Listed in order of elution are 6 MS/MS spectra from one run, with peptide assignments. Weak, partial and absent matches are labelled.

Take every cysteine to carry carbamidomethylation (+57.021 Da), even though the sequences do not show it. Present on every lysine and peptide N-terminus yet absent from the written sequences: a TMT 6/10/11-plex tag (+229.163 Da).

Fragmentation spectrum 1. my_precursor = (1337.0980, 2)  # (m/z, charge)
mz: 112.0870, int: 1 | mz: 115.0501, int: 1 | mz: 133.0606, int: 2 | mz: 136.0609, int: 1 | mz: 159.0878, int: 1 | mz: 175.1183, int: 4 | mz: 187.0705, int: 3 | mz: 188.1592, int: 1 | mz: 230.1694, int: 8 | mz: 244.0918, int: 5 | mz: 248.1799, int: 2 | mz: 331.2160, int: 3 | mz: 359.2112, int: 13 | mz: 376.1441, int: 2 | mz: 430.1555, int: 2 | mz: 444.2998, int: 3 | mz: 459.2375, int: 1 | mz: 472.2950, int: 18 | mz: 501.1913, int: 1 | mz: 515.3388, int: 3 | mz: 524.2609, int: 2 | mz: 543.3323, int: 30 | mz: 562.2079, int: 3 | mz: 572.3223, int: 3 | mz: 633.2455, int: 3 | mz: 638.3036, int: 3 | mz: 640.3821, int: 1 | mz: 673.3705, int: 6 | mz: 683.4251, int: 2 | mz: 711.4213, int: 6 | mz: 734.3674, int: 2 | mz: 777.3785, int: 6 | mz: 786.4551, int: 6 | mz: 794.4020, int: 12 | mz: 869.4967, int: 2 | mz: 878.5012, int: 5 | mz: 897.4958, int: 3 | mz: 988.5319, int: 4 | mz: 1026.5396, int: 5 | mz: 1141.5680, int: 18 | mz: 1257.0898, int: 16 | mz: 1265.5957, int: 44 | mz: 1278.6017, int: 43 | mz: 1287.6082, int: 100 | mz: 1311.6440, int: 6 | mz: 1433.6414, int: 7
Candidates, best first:
1. ELAPAWEDTS(ph)PEQDNRYWR via the M+1 peak	0.90
2. ELAPAWEDT(ph)SPEQDNRYWR via the M+1 peak	0.10
Too few site-determining ions to place the modification firmly.
Mods: phosphorylation on S10
Chemical formula: C112[13C]4H168N30[15N]O40P
Bond coverage: 11 of 18
What each peak is, assuming the first:
1287.6082 p-H3PO4 2+
543.3323 b3
1141.5680 b8
472.2950 b2
359.2112 b1
794.4020 y5
230.1694 cleaved tag
1433.6414 y11-H3PO4
1311.6440 b10-H3PO4
777.3785 y5-NH3
711.4213 b5
1026.5396 b7
244.0918 int QD
175.1183 y1
331.2160 a1
444.2998 a2
897.4958 b6
515.3388 a3
524.2609 y3
683.4251 a5
640.3821 b4
112.0870 Imm-R-NH3

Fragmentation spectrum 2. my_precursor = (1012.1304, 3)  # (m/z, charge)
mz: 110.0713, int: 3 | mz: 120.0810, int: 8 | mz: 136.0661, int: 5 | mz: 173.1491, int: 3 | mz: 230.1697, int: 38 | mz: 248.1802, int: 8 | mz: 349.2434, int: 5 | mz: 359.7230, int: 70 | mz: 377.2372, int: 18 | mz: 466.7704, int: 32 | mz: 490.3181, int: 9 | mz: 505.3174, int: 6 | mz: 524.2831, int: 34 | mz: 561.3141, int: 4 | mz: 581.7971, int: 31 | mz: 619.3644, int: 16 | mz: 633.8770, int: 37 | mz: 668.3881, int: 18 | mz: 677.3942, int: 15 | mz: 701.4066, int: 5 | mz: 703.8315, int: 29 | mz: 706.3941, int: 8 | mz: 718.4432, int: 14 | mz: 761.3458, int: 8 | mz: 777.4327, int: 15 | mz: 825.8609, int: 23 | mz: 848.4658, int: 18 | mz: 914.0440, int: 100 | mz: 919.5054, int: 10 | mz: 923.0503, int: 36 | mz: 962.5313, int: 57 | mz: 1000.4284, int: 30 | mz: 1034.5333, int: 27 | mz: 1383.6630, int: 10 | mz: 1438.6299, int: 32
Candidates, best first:
1. FLESAAADFSDEDEDDDVDGREK via the M+1 peak	0.99
Mods: only the fixed ones
Chemical formula: C122[13C]8H195N29[15N]2O52
Bond coverage: 16 of 22
What each peak is:
359.7230 y4 2+
230.1697 cleaved tag
524.2831 y7 2+
466.7704 y6 2+
581.7971 y8 2+
1000.4284 y15 2+
703.8315 y10 2+
1034.5333 b8
825.8609 y12 2+
377.2372 b1
848.4658 b6
619.3644 b3
777.4327 b5
718.4432 y4
1383.6630 b11
919.5054 b7
490.3181 b2
761.3458 y11 2+
120.0810 Imm-F
706.3941 b4
505.3174 y2
349.2434 a1
701.4066 y4-NH3

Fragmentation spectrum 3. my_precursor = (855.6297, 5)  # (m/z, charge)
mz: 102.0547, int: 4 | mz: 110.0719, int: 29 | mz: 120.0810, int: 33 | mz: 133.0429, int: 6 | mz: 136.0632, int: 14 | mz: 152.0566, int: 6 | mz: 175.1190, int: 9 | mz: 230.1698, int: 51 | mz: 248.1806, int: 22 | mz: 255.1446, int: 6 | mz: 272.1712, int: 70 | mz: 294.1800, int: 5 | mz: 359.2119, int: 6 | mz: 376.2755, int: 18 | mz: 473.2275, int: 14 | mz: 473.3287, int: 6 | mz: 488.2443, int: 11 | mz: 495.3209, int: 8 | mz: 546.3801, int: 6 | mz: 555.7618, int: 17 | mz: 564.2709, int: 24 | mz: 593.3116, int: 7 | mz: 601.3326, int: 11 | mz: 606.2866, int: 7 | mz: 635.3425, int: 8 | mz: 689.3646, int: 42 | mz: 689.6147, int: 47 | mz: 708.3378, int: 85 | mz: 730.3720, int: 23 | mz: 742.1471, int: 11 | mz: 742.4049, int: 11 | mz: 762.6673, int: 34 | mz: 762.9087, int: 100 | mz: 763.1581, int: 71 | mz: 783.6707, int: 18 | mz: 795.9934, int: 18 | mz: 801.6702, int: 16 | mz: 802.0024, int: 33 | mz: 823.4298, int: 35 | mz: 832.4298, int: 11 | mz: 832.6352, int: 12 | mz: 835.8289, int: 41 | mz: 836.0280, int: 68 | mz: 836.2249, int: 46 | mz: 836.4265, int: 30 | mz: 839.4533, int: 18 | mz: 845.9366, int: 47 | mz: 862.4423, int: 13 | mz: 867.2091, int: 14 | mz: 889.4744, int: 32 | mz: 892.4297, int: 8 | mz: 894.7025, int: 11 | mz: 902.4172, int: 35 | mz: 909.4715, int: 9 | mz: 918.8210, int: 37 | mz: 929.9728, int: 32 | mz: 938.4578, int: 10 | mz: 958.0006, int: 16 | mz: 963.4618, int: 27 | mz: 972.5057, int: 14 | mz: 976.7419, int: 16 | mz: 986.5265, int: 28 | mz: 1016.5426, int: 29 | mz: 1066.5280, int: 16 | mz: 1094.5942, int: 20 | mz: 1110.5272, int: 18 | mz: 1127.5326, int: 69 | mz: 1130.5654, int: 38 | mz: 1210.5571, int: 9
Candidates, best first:
1. ESFDPSAFLVPRDPALCQHKPLT(ph)PQGDELSEPR via the M+2 peak	0.98
Mods: phosphorylation on T23
Chemical formula: C180[13C]8H294N47[15N]2O60PS
Bond coverage: 20 of 32
What each peak is:
708.3378 b4
272.1712 y2
1127.5326 y10
230.1698 cleaved tag
845.9366 b13 2+
1130.5654 b18 2+
918.8210 b20 3+
902.4172 y8
120.0810 Imm-F
889.4744 y14-H3PO4 2+
929.9728 b15 2+
110.0719 Imm-H
986.5265 b16 2+
963.4618 b7
564.2709 y10 2+
730.3720 y6
1110.5272 b8
555.7618 y10-NH3 2+
958.0006 y15-H3PO4 2+
1066.5280 b17 2+
488.2443 y4
601.3326 y5
938.4578 y14 2+
1210.5571 y11-H3PO4
175.1190 y1
495.3209 int HK
892.4297 b6
593.3116 b3
133.0429 Imm-C(cam)
255.1446 y2-NH3
359.2119 b1
102.0547 Imm-E

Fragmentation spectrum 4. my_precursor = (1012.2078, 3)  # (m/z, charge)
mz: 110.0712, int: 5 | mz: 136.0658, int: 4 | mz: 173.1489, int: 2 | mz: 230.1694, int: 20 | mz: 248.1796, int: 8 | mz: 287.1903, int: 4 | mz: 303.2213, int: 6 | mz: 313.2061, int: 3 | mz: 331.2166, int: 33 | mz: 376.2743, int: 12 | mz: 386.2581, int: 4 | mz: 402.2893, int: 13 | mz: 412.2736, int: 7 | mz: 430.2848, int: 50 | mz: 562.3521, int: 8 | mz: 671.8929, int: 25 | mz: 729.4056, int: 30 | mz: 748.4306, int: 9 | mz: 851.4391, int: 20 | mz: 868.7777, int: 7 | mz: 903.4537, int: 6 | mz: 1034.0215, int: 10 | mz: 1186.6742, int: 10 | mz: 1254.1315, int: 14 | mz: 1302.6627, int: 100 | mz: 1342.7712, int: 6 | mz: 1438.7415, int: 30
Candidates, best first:
1. TVPPETLHIDEDDRPELVWWK via the M+1 peak	0.99
Mods: only the fixed ones
Chemical formula: C134[13C]8H215N31[15N]2O40
Bond coverage: 11 of 20
What each peak is:
1302.6627 y19 2+
430.2848 b2
331.2166 b1
729.4056 y9 2+
671.8929 y8 2+
851.4391 y11 2+
230.1694 cleaved tag
1254.1315 y18 2+
402.2893 a2
376.2743 y1
1034.0215 y14 2+
1186.6742 y7
748.4306 y3
562.3521 y2
412.2736 b2-H2O
868.7777 y19 3+
303.2213 a1
1342.7712 y8
110.0712 Imm-H

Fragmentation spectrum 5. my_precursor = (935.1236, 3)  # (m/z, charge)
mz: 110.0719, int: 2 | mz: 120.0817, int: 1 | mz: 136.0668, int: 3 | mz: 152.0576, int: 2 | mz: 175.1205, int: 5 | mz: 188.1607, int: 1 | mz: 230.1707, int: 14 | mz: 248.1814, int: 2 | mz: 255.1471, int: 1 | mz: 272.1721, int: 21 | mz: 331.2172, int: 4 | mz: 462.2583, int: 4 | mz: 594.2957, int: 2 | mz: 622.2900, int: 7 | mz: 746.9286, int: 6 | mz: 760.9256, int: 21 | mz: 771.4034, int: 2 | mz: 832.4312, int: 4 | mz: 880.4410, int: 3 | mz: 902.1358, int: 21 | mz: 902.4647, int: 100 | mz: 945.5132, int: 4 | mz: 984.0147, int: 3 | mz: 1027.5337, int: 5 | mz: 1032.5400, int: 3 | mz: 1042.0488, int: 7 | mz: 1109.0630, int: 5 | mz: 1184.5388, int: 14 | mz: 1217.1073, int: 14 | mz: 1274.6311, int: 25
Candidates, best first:
1. TMCPLLSMKPGEYSYFS(ph)PR via the M+1 peak	0.98
Mods: phosphorylation on S17
Chemical formula: C117[13C]8H195N26[15N]2O36PS3
Bond coverage: 12 of 18
What each peak is:
902.4647 p-H3PO4 3+ iso1
902.1358 p-H3PO4 3+
272.1721 y2
760.9256 b9 2+
1217.1073 b17-H3PO4 2+
230.1707 cleaved tag
1184.5388 y10-H3PO4
1042.0488 y16-H3PO4 2+
622.2900 b3
1027.5337 b14 2+
1109.0630 b15 2+
175.1205 y1
832.4312 b5
331.2172 b1
945.5132 b6
462.2583 b2
880.4410 y13-H3PO4 2+
1032.5400 b7
984.0147 b13 2+
771.4034 y11-H3PO4 2+
594.2957 a3
255.1471 y2-NH3
120.0817 Imm-F

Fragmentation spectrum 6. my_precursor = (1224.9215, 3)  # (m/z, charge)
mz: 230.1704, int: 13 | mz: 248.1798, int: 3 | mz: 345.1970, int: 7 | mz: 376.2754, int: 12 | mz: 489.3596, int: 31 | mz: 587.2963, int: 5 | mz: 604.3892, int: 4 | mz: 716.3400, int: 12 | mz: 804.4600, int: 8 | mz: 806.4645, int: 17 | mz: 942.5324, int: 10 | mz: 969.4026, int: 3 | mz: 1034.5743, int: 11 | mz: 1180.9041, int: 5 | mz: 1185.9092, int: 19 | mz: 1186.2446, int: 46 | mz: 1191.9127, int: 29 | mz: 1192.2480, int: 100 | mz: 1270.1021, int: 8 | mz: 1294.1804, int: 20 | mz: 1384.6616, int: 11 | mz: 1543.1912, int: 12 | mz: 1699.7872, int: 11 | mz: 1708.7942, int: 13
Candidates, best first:
1. DNQES(ph)SDAELSSSEYIKTDLDAMDIK via the M+1 peak	0.45
2. DNQESS(ph)DAELSSSEYIKTDLDAMDIK via the M+1 peak	0.40
Too few site-determining ions to place the modification firmly.
What each peak is, assuming the first:
489.3596 y2
1294.1804 y19 2+
806.4645 y5
230.1704 cleaved tag
716.3400 b4
376.2754 y1
1384.6616 b21-H3PO4 2+
1034.5743 y7
942.5324 y12 2+
804.4600 y10 2+
345.1970 b1
587.2963 b3
604.3892 y3

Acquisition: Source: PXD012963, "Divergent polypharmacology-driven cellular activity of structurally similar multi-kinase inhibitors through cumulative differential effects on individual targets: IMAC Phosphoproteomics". The sample was sourced from Homo sapiens. The study compares two structurally related multi-kinase inhibitors, foretinib and cabozantinib, in lung cancer cells to explain their different anticancer activity. This dataset holds IMAC phosphoproteomics of H1155 cells treated with either drug or DMSO in duplicate, with all six samples combined in one TMT 6-plex pool and split into fractions. Conditions of this sample: strain: NCI-H1155; material: cells; health: lung cancer cell line; dose: 1 µM; time: 3 h; extract: IMAC phosphopeptide enrichment; tmt channels: DMSO vehicle, foretinib, cabozantinib (duplicates each). The proteins underwent trypsin digestion. Spectrometer: Q Exactive.